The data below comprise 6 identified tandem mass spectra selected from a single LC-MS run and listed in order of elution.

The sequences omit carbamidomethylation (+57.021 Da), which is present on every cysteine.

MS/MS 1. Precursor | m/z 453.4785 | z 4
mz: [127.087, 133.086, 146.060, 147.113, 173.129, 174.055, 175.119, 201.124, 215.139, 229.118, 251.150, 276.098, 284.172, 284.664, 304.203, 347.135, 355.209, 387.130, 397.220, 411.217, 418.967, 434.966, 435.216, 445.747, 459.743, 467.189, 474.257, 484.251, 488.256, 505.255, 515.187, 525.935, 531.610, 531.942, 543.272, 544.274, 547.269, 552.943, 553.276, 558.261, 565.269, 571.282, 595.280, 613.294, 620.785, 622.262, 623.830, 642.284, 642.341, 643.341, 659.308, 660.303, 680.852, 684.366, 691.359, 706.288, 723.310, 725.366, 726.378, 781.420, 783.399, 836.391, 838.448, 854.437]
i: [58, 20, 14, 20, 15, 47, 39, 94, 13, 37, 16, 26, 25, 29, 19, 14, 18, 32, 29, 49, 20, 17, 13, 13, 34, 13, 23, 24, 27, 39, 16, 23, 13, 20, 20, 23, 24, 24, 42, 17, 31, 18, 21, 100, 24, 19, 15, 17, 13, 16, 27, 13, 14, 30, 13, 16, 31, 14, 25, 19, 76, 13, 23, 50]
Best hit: GPGREVELHLTGNM[Oxidation]ER
Reliability: almost certain
Could also be: none in contention
Precursor error: +3.1 ppm; Cleavages seen: 9 of 15; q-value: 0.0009; Protein match: Copper resistance protein A, multi-copper oxidase (copA, Q0JZ57); Position in protein: 497-512; Protein's organism: Cupriavidus necator; Stretches of unproven order: G1-P2, G3-E7, M14-E15
Annotated peaks: 127.087 (a2); 175.119 (y1); 397.220 (b11+++); 411.217 (b8-NH3++); 488.256 (b9++); 552.943 (y14+++); 553.276 (y14+++ isotope); 558.261 (y5-CH4SO); 622.262 (y5); 623.830 (b12++); 659.308 (y6-CH4SO); 680.852 (b13++); 706.288 (y6-NH3); 723.310 (y6); 725.366 (b7); 836.391 (y7); 838.448 (b8)

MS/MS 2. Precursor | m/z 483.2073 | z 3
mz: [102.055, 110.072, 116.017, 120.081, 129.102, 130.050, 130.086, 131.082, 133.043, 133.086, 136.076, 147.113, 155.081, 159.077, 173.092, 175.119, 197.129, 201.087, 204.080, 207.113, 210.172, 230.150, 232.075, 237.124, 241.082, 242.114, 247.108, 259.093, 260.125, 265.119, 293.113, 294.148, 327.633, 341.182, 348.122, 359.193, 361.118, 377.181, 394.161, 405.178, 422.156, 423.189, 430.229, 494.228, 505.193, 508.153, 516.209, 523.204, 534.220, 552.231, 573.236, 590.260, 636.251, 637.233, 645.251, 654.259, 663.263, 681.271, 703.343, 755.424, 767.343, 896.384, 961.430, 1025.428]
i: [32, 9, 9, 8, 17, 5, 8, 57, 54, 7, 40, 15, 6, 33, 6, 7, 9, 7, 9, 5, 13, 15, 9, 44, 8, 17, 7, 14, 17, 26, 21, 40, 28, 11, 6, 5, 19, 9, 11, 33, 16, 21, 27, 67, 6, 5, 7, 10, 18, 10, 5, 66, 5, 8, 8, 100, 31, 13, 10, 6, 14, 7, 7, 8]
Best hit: SATYEEICAEM[Oxidation]K
Reliability: almost certain
Could also be: none in contention
Precursor error: -0.4 ppm; Cleavages seen: 10 of 11; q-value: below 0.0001; Protein match: Glyceraldehyde-3-phosphate dehydrogenase (gapA, Q0K700); Position in protein: 251-262; Protein's organism: Cupriavidus necator; Stretches of unproven order: S1-A2
Annotated peaks: 102.055 (imm. E); 129.102 (y1-H2O); 130.086 (y1-NH3); 131.082 (a2); 133.043 (imm. C(cam)); 136.076 (imm. Y); 147.113 (y1); 155.081 (internal-AT-H2O); 159.077 (b2); 173.092 (internal-AT); 201.087 (internal-AE); 204.080 (internal-CA-CO); 230.150 (y2-CH4SO); 232.075 (internal-CA); 237.124 (internal-TY-CO); 241.082 (internal-EE-H2O); 242.114 (b3-H2O); 247.108 (internal-TY-H2O); 259.093 (internal-EE); 260.125 (b3); 265.119 (internal-TY); 293.113 (internal-YE); 294.148 (y2); 327.633 (y5++); 348.122 (internal-AEM[Oxidation]); 359.193 (y3-CH4SO); 361.118 (internal-CAE); 394.161 (internal-TYE); 405.178 (b4-H2O); 422.156 (internal-YEE); 423.189 (b4); 430.229 (y4-CH4SO); 494.228 (y4); 508.153 (internal-CAEM[Oxidation]); 523.204 (internal-TYEE); 534.220 (b5-H2O); 552.231 (b5); 590.260 (y5-CH4SO); 636.251 (y5-H2O); 637.233 (y5-NH3); 654.259 (y5); 663.263 (b6-H2O); 681.271 (b6); 703.343 (y6-CH4SO); 767.343 (y6); 896.384 (y7); 961.430 (y8-CH4SO); 1025.428 (b9)

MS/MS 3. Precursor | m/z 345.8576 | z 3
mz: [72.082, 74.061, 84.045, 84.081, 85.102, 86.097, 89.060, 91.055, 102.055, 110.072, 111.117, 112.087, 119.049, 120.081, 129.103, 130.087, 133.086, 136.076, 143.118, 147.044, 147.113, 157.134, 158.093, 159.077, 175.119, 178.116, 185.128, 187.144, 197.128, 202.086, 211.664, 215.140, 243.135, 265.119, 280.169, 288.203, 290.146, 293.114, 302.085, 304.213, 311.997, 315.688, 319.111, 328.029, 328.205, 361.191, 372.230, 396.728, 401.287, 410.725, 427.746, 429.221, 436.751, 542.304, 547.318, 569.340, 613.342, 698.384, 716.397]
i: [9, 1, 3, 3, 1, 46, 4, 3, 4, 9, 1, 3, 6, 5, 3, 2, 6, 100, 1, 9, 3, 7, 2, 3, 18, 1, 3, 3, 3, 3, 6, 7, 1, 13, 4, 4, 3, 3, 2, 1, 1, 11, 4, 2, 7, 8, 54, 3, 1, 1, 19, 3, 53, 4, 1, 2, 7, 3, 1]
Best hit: YELALRDR
Reliability: almost certain
Could also be: none in contention
Precursor error: +0.1 ppm; Cleavages seen: 6 of 7; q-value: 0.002; Protein match: Aminopeptidase N (pepN, Q0KCX9); Position in protein: 863-870; Protein's organism: Cupriavidus necator; Stretches of unproven order: L5-R6
Annotated peaks: 84.045 (imm. E-H2O); 86.097 (imm. L/I); 102.055 (imm. E); 112.087 (imm. R-NH3); 136.076 (imm. Y); 157.134 (internal-LA-CO); 158.093 (y1-NH3); 175.119 (y1); 185.128 (internal-LA); 215.140 (internal-EL-CO); 243.135 (internal-EL); 265.119 (a2); 280.169 (y4++); 290.146 (y2); 293.114 (b2); 315.688 (y5++); 372.230 (y6++); 427.746 (y7-H2O++); 429.221 (y3-NH3); 436.751 (y7++); 542.304 (y4-NH3); 613.342 (y5-NH3)

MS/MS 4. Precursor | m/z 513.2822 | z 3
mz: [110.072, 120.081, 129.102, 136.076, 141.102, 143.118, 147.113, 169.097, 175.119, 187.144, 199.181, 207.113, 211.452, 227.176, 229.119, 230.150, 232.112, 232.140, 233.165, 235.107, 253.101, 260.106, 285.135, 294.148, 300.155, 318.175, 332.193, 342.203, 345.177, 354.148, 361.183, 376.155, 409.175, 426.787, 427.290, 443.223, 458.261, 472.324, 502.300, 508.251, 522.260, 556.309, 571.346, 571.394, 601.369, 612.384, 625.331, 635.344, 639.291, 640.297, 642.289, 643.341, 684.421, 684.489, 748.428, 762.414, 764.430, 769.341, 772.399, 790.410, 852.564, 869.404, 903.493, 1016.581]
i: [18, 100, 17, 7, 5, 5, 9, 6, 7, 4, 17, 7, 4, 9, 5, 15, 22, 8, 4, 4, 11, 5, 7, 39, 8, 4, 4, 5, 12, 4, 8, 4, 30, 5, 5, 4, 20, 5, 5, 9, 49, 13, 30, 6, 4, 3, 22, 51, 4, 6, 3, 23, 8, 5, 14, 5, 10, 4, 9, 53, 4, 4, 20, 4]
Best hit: KQEGISFLLIDM[Oxidation]K
Reliability: almost certain
Could also be: none in contention
Precursor error: +1.7 ppm; Cleavages seen: 9 of 12; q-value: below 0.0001; Protein match: Acyl-CoA dehydrogenase (H16_A1067, Q0KCR3); Position in protein: 183-195; Protein's organism: Cupriavidus necator; Stretches of unproven order: K1-G4
Annotated peaks: 120.081 (b2-H2O++); 129.102 (y1-H2O); 147.113 (y1); 199.181 (internal-LL-CO); 207.113 (internal-SF-CO); 227.176 (internal-LL); 229.119 (internal-ID); 230.150 (y2-CH4SO); 235.107 (internal-SF); 294.148 (y2); 300.155 (internal-EGI); 318.175 (y5++); 342.203 (internal-LID); 345.177 (y3-CH4SO); 376.155 (internal-IDM[Oxidation]); 409.175 (y3); 443.223 (b4); 458.261 (y4-CH4SO); 522.260 (y4); 556.309 (b5); 571.346 (y5-CH4SO); 625.331 (b6-H2O); 635.344 (y5); 643.341 (b6); 748.428 (y6); 762.414 (a7); 772.399 (b7-H2O); 790.410 (b7); 903.493 (b8); 1016.581 (b9)

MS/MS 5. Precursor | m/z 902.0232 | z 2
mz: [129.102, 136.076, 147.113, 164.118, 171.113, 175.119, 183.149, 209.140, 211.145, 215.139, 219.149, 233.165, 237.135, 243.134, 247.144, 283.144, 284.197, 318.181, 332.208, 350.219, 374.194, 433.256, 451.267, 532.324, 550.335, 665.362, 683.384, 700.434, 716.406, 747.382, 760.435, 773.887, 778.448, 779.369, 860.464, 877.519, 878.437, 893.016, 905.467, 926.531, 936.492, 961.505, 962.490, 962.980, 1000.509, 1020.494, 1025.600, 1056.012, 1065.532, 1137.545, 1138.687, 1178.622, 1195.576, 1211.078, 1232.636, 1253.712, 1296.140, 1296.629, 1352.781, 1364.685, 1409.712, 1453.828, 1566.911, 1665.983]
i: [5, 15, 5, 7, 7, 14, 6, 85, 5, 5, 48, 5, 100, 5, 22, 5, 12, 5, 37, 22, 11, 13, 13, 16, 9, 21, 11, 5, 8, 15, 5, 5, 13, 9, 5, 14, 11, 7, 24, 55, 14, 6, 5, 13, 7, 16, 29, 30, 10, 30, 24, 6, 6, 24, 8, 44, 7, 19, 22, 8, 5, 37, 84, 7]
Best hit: HVLTVDIVPELVELAR
Reliability: almost certain
Could also be: none in contention
Precursor error: +0.9 ppm; Cleavages seen: 10 of 15; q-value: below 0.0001; Protein match: Protein-L-isoaspartate O-methyltransferase (pcm, Q0K7R8); Position in protein: 101-116; Protein's organism: Cupriavidus necator; Stretches of unproven order: P9-E10, L11-A15
Annotated peaks: 175.119 (y1); 209.140 (a2); 215.139 (internal-LT); 237.135 (b2); 243.134 (internal-EL); 332.208 (b3-H2O); 350.219 (b3); 433.256 (b4-H2O); 451.267 (b4); 532.324 (b5-H2O); 550.335 (b5); 665.362 (b6); 700.434 (y6); 760.435 (b7-H2O); 778.448 (b7); 877.519 (b8); 893.016 (precursor-H2O++); 926.531 (y8); 1025.600 (y9); 1138.687 (y10); 1253.712 (y11); 1352.781 (y12); 1453.828 (y13); 1566.911 (y14); 1665.983 (y15)

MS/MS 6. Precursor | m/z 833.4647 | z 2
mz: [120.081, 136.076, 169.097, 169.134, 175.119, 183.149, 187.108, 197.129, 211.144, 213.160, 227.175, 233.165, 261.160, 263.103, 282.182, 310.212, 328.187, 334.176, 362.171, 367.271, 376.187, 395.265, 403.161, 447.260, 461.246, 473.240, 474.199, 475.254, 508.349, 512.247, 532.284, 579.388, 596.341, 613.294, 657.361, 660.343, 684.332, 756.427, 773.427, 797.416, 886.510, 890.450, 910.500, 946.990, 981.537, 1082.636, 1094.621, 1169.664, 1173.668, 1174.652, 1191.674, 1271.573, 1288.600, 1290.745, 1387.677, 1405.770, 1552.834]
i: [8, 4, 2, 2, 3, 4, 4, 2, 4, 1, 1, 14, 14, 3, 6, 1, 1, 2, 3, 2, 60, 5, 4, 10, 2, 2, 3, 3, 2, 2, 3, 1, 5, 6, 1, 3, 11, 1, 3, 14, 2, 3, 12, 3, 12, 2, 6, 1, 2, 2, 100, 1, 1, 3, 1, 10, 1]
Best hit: IFDVPLAILATSSYR
Reliability: almost certain
Could also be: none in contention
Precursor error: +0.7 ppm; Cleavages seen: 12 of 14; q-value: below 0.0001; Protein match: Phosphoribosyltransferase (H16_A2353, Q0K973); Position in protein: 56-70; Protein's organism: Cupriavidus necator; Stretches of unproven order: S12-Y14
Annotated peaks: 120.081 (imm. F); 136.076 (imm. Y); 169.134 (internal-VP-CO); 175.119 (y1); 183.149 (internal-PL-CO); 197.129 (internal-VP); 211.144 (internal-PL); 227.175 (internal-IL); 233.165 (a2); 261.160 (b2); 263.103 (internal-FD); 282.182 (internal-PLA); 310.212 (internal-VPL); 362.171 (internal-FDV); 376.187 (b3); 395.265 (internal-PLAI); 447.260 (a4); 475.254 (b4); 508.349 (internal-PLAIL); 512.247 (y4); 579.388 (internal-PLAILA); 596.341 (y11++); 613.294 (y5); 684.332 (y6); 756.427 (b7); 797.416 (y7); 910.500 (y8); 981.537 (y9); 1094.621 (y10); 1173.668 (y11-H2O); 1174.652 (y11-NH3); 1191.674 (y11); 1290.745 (y12); 1405.770 (y13); 1552.834 (y14)

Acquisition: Derived from Cupriavidus necator H16. Conditions of this sample: strain: H16 (DSM 428); genome: GCA_000009285.2; material: whole cells; setting: chemostat steady state; medium: minimal medium, ammonium limitation (fructose carbon source); dilution rate: 0.25 per hour. Proteolysis was carried out with trypsin. The mass spectrometer used was Q Exactive HF, with HCD as the fragmentation method.